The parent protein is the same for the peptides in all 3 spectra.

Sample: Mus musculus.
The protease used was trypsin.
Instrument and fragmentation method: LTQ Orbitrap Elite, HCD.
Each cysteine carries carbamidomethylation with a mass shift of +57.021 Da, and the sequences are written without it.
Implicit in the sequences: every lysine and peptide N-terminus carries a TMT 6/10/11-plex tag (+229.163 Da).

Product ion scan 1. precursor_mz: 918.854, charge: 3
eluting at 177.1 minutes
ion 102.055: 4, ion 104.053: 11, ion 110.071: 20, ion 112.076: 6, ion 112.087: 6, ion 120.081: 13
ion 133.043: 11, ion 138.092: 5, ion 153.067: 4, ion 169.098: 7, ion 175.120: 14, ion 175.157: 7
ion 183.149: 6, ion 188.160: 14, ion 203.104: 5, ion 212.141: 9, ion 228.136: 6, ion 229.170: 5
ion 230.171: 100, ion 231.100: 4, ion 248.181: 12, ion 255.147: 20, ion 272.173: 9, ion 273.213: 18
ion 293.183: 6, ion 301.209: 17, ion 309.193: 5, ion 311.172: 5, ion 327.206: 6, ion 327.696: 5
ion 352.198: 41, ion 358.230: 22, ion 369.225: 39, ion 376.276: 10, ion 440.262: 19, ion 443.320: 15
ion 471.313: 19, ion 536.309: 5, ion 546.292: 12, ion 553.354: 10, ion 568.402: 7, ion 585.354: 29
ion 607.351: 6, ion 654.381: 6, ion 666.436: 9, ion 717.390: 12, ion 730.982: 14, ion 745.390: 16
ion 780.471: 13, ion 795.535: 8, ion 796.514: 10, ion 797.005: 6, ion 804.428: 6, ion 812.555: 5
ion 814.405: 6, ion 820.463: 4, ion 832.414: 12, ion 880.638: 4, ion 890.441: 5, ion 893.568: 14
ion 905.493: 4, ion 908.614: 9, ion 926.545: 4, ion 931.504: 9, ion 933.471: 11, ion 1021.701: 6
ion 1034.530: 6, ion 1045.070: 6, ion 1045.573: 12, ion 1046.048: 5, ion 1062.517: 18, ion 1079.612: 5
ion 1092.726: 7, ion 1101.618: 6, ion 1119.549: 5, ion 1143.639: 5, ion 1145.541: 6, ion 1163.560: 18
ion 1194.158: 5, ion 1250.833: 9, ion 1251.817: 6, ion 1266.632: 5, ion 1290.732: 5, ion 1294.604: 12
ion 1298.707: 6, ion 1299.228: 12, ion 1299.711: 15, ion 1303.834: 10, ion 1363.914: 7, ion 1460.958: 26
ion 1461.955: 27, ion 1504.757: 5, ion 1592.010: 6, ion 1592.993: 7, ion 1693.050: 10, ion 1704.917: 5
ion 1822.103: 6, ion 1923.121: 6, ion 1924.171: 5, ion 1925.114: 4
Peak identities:
175.120  y1
272.173  y2
369.225  y3
440.262  y4
553.354  y5
666.436  y6
780.471  y7
893.568  y8
1250.833  y9
1363.914  y10
1460.958  y11
730.982  y11^2
1592.010  y12
796.514  y12^2
1693.050  y13
1822.103  y14
1923.121  y15
301.209  b1
358.230  b2
471.313  b3
585.354  b4
745.390  b5
832.414  b6
933.471  b7
1062.517  b8
1163.560  b9
1294.604  b10
1504.757  b12
931.504  b13^2
1045.070  b15^2
1101.618  b16^2
1290.732  b20^2
255.147  y2-NH3
352.198  y3-NH3
536.309  y5-NH3
814.405  b6-H2O
1145.541  b9-H2O
273.213  a1
443.320  a3
804.428  a6
169.098  internal AP
203.104  internal TE-CO
228.136  internal LN
231.100  internal TE
568.402  internal PIK
795.535  internal PIKIN
908.614  internal PIKINL
102.055  Imm-E
104.053  Imm-M
112.087  Imm-R-NH3
133.043  Imm-C(cam)
230.171  tag ion
1045.573  b15^2 13C
1461.955  y11 13C
Best candidate: AGLNCSTETMPIKINLIAPPR
Match confidence: 99%
Alternatives: -

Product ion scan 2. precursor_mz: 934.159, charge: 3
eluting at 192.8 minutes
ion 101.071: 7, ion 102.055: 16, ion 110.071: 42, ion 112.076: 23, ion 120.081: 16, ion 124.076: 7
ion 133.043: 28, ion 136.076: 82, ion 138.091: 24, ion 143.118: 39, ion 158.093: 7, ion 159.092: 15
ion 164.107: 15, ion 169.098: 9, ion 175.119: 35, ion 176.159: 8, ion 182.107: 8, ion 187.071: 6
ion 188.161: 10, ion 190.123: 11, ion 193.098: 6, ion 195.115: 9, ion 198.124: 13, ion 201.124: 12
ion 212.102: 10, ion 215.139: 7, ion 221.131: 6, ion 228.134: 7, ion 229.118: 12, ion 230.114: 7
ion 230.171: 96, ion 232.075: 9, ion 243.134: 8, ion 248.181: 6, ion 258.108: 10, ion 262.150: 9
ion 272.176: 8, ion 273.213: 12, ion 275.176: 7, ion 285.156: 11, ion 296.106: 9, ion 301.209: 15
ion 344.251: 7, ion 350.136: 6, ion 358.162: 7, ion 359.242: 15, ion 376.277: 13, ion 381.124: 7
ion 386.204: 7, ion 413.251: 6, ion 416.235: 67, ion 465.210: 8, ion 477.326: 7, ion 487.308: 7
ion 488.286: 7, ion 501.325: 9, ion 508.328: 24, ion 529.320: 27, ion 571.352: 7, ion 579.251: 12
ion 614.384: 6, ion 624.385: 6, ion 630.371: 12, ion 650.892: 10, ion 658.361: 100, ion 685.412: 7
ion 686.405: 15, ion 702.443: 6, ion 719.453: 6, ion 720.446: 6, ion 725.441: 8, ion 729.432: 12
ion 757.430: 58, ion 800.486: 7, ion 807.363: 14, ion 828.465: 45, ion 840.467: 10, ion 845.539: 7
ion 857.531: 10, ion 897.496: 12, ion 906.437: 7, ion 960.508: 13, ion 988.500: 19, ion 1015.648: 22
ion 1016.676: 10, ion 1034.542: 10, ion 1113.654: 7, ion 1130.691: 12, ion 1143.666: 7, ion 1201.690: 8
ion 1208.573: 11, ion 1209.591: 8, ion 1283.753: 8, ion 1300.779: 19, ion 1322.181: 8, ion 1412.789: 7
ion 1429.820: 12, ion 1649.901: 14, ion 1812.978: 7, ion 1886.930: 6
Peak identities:
175.119  y1
359.242  y3
488.286  y4
845.539  y5
1015.648  y7
508.328  y7^2
1130.691  y8
1300.779  y10
650.892  y10^2
1429.820  y11
1649.901  y13
1812.978  y14
301.209  b1
416.235  b2
529.320  b3
658.361  b4
757.430  b5
828.465  b6
988.500  b7
1208.573  b9
158.093  y1-NH3
1113.654  y8-NH3
1283.753  y10-NH3
1412.789  y11-NH3
273.213  a1
501.325  a3
630.371  a4
729.432  a5
960.508  a7
187.071  internal EG
201.124  internal DI-CO
215.139  internal IE-CO
229.118  internal DI
232.075  internal AC
243.134  internal IE
350.136  internal GYE
358.162  internal DIE
381.124  internal CYG
487.308  internal KE
102.055  Imm-E
133.043  Imm-C(cam)
136.076  Imm-Y
230.171  tag ion
Best candidate: ADIEVACYGYEGIDAVKEALR
Match confidence: 99%
Alternatives: -

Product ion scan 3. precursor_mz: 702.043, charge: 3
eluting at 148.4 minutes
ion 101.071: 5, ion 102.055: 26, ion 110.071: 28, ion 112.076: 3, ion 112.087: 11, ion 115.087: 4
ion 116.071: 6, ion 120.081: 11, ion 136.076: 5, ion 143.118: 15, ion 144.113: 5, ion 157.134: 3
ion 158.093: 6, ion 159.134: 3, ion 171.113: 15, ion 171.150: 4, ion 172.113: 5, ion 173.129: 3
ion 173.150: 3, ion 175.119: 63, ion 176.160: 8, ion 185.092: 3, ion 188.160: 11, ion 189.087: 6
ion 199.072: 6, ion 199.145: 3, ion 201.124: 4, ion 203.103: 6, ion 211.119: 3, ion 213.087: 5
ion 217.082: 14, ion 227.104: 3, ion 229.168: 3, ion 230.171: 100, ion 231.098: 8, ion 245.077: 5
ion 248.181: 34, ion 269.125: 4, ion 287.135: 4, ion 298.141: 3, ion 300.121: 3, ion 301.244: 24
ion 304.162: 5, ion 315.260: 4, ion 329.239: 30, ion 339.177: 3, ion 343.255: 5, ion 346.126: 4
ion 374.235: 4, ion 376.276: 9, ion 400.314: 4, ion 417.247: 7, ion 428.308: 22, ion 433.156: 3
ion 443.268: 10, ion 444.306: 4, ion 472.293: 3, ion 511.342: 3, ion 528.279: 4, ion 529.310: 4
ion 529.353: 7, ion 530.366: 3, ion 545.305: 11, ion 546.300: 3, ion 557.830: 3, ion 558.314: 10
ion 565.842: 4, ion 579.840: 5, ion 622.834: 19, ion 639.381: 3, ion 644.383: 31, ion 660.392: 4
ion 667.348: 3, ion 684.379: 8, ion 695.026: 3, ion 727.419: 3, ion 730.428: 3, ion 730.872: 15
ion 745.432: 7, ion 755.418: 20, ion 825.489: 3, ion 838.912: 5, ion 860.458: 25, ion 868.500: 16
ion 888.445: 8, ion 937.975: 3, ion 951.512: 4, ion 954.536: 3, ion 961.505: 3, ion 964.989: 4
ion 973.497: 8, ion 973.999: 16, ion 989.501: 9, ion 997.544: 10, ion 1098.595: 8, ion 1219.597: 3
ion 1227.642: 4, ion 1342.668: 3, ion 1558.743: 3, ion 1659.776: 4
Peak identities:
175.119  y1
304.162  y2
417.247  y3
545.305  y4
443.268  y7^2
558.314  y9^2
622.834  y10^2
730.872  y12^2
838.912  y14^2
888.445  y15^2
329.239  b1
428.308  b2
529.353  b3
644.383  b4
745.432  b5
860.458  b6
989.501  b7
1219.597  b9
158.093  y1-NH3
287.135  y2-NH3
528.279  y4-NH3
684.379  y5-NH3
755.418  y6-NH3
868.500  y7-NH3
997.544  y8-NH3
1098.595  y9-NH3
1227.642  y10-NH3
1342.668  y11-NH3
1558.743  y13-NH3
1659.776  y14-NH3
511.342  b3-H2O
727.419  b5-H2O
301.244  a1
400.314  a2
961.505  a7
173.129  internal VT-CO
189.087  internal TD-CO
199.072  internal TD-H2O
201.124  internal VT
203.103  internal ET-CO
213.087  internal ET-H2O
217.082  internal TD
231.098  internal ET
245.077  internal DE
346.126  internal TDE
433.156  internal TDTD
101.071  Imm-Q
102.055  Imm-E
112.087  Imm-R-NH3
230.171  tag ion
Best candidate: VVTDTDETELARQLER
Match confidence: 99%
Alternatives: -

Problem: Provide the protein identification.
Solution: Eukaryotic translation initiation factor 2 subunit 1 (Eif2s1, Q6ZWX6).

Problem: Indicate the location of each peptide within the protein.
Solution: ADIEVACYGYEGIDAVKEALR (193-213), AGLNCSTETMPIKINLIAPPR (214-234), VVTDTDETELARQLER (277-292).

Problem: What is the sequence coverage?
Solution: In residues: 58 of 315, or 18%.